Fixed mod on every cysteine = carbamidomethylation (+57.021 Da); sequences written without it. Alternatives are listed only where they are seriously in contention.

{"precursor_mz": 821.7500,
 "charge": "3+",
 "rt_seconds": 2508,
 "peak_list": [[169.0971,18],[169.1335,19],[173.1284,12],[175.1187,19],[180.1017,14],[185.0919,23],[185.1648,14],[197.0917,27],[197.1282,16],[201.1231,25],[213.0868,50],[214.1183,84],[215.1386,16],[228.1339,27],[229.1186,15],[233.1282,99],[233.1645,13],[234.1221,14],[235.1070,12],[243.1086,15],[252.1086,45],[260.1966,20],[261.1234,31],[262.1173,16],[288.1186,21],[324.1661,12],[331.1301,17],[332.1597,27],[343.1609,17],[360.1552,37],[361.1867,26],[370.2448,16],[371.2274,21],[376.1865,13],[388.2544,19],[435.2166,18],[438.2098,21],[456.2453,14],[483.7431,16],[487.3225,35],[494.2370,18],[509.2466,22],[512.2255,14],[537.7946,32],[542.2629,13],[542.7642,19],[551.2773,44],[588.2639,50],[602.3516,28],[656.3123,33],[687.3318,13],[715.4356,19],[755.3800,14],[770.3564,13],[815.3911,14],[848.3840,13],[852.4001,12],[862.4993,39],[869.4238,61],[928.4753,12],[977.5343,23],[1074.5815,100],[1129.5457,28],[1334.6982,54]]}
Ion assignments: 260.1966 -> y2, 388.2544 -> y3, 487.3225 -> y4, 602.3516 -> y5, 715.4356 -> y6, 862.4993 -> y7, 977.5343 -> y8, 1074.5815 -> y9, 537.7946 -> y9(2+), 1334.6982 -> y11, 214.1183 -> b2, 361.1867 -> b3, 755.3800 -> b7, 869.4238 -> b8, 435.2166 -> b8(2+), 483.7431 -> b9(2+), 1129.5457 -> b10, 370.2448 -> y3-18, 371.2274 -> y3-17, 197.0917 -> b2-17, 852.4001 -> b8-17, 185.0919 -> int PD-28, 201.1231 -> int LD-28, 213.0868 -> int PD, 228.1339 -> int VQ, 229.1186 -> int LD, 233.1282 -> int PY-28, 234.1221 -> int NF-28, 252.1086 -> int HN, 261.1234 -> int PY, 262.1173 -> int NF, 324.1661 -> int SVH, 343.1609 -> int DVQ, 360.1552 -> int PDF, 376.1865 -> int DFL, 438.2098 -> int SVHN, 456.2453 -> int LDVQ, 512.2255 -> int HNPY, 588.2639 -> int PDFLD, 687.3318 -> int PDFLDV
Plausible peptides:
1) VNFASVHNPYPYPDFLDVQLK | 98%
PTMs: none | Molecular formula: C117H167N27O32 | Calculated monoisotopic mass: 2462.2270 Da | Explained intensity: 74% | Bond coverage: 14 of 20 | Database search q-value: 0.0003 | Precursor neutral mass: 2462.228 Da

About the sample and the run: enzyme=trypsin. Mass spectrometer: Q Exactive. Fragmentation method: HCD.